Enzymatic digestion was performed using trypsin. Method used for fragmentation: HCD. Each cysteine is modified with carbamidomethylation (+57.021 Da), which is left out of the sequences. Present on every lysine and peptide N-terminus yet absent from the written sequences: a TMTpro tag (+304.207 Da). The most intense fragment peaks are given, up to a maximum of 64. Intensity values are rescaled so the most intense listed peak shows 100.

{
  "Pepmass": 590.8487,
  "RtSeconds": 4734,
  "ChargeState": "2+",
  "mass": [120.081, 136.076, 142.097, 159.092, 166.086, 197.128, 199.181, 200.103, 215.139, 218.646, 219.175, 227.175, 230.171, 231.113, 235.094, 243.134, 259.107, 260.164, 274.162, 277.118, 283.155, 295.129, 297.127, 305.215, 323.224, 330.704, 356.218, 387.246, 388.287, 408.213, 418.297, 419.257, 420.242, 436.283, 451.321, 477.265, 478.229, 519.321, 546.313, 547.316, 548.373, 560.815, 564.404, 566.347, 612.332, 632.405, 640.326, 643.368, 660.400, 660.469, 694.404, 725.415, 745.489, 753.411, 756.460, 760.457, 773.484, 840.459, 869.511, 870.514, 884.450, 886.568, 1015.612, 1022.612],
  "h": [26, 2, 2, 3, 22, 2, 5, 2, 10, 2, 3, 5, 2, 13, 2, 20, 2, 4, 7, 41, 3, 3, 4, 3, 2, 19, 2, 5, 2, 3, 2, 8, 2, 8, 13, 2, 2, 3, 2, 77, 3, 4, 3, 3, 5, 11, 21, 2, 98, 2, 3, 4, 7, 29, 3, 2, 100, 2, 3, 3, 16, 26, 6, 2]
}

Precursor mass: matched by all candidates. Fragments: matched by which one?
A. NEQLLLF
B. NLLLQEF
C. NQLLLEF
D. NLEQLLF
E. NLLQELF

C.

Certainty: high
Fragment matches: immonium F = 120.081, y1 = 166.086, int(LL-28) = 199.181, int(LE-28) = 215.139, int(LL) = 227.175, int(LE) = 243.134, y2-18 = 277.118, y2 = 295.129, whole tag = 305.215, int(LLE) = 356.218, y3 = 408.213, b1 = 419.257, a2 = 519.321, b2 = 547.316, a3 = 632.405, b3-17 = 643.368, b3 = 660.400, a4 = 745.489, b4-17 = 756.460, b4 = 773.484, b5 = 886.568, b6 = 1015.612